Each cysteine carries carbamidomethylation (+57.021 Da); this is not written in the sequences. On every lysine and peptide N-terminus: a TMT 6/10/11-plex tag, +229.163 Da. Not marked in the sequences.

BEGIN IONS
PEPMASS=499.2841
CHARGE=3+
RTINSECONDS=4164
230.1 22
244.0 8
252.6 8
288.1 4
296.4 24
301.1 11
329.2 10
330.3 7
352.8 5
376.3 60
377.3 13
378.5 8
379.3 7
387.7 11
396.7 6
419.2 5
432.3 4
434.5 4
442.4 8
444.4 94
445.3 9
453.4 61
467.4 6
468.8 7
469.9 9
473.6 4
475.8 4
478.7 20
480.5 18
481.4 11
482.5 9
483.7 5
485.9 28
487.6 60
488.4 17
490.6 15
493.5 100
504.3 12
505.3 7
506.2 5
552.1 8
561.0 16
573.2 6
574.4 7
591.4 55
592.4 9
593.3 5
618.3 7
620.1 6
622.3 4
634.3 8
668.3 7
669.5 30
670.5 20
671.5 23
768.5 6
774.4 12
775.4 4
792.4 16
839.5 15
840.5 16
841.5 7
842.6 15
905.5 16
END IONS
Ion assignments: 376.3 y1 +K | 504.3 y2 +Q | 252.6 y2 2+ | 591.4 y3 +S | 296.4 y3 2+ | 618.3 b4 | 792.4 b6 +SS | 905.5 b7 +L | 453.4 b7 2+ | 561.0 b9 2+ +SQ | 574.4 y3-NH3 | 444.4 b7-H2O 2+ | 774.4 b6-H2O or y5-NH3 | 493.5 precursor-H2O 3+ | 377.3 y1 13C | 592.4 y3 13C
Call: SETASSLSQK
How sure: near certain
Modified residues: only the fixed ones
Elemental formula: C57[13C]8H112N14[15N]2O23
Precursor mass error: +0.6 ppm
Explained intensity: 49%
Backbone bonds with an ion: 5 of 9
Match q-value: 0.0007
Protein: Inactive tyrosine-protein kinase PEAK1 (PEAK1, Q9H792)
Protein positions: 354-363
Measured neutral mass: 1494.830 Da
Residues whose order the peaks leave open: S1-A4

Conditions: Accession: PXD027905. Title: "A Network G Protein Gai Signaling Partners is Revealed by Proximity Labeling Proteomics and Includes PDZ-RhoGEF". The origin of the sample is Homo sapiens. Proteolytic enzyme: trypsin. Data were collected with CID fragmentation on Orbitrap Fusion. Fragment m/z values are accurate only to about 0.5.